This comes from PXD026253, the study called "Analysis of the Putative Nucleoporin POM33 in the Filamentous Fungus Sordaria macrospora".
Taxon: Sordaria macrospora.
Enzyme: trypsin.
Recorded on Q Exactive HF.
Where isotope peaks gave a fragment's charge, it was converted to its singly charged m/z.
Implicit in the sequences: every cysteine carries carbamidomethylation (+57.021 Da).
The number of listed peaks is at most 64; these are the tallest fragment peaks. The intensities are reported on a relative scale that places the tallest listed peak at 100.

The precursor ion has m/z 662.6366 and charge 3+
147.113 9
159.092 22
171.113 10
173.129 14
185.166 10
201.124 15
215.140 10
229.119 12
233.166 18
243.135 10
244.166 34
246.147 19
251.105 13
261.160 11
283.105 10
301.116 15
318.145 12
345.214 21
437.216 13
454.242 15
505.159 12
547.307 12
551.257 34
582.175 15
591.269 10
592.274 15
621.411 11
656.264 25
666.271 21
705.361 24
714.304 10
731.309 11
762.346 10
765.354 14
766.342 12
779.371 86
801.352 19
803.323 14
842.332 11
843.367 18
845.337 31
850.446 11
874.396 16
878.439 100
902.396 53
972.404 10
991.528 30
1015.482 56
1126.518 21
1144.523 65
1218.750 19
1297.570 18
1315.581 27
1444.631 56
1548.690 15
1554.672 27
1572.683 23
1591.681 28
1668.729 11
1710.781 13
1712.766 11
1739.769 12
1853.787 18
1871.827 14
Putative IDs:
- RAVEEMEGLQDGFETM[Oxidation]K, fairly confident
Modified residues: oxidation on M16 | Chemical formula: C82H132N22O31S2 | Precursor mass error: +0.5 ppm | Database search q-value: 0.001
Fragment matches: 147.113 -> y1; 843.367 -> y7; 874.396 -> a8; 902.396 -> b8; 1015.482 -> b9; 1126.518 -> b10-NH3; 1297.570 -> b12-H2O; 1315.581 -> b12; 1444.631 -> b13-H2O; 1591.681 -> b14